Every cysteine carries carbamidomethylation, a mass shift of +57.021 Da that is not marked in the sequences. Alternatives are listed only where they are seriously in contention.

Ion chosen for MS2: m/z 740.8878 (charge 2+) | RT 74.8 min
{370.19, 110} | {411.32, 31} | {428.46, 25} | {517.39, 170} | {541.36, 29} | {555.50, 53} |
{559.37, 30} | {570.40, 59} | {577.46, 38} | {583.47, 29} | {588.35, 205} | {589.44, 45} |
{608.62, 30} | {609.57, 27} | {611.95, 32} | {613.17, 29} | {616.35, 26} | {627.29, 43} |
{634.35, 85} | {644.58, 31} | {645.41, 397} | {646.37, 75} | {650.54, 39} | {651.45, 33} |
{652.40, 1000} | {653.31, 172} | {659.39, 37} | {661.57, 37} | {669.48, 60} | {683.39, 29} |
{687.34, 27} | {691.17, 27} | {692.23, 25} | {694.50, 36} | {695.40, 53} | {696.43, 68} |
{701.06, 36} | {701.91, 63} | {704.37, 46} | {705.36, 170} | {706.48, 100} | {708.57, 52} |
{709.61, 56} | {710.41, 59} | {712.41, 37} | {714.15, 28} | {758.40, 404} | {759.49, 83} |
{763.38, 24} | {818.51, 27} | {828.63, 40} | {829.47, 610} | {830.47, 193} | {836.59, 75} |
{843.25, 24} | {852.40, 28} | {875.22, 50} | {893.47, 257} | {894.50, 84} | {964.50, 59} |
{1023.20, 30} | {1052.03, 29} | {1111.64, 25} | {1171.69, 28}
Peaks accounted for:
mz,ion
652.40,y6+
829.47,b8+
758.40,b7+
645.41,b6+
893.47,y9+
588.35,b5+
830.47,b8+ isotope
653.31,y6+ isotope
705.36,y7-H2O+
517.39,b4+
370.19,b3+
706.48,y7-H2O+ isotope
634.35,y6-H2O+
894.50,y9+ isotope
759.49,b7+ isotope
646.37,b6+ isotope
964.50,y10+
570.40,b5-H2O+
589.44,b5+ isotope
627.29,b6-H2O+
411.32,y3+
1171.69,b12+
818.51,y8-H2O+
1111.64,y11+
Best candidate: (+27.99)-VLEFAGLAPSGTYK (probable, 90%)
PTMs: formylation on the N-terminus | Molecular formula: C69H105N15O21 | Monoisotopic mass: 1479.7609 Da | Precursor error: +0.1 ppm | Bond coverage: 8 of 13 | Protein: Methyltransferase (TCDM_08293, V5D8K9)

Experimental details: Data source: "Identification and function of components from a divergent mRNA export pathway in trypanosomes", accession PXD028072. Sample from Trypanosoma cruzi Dm28c. The sample: strain: Dm28c; genotype: wild type. The digest was prepared with trypsin. MS used: LTQ Orbitrap XL ETD. Fragments were measured at unit resolution, so match them within 0.5 m/z.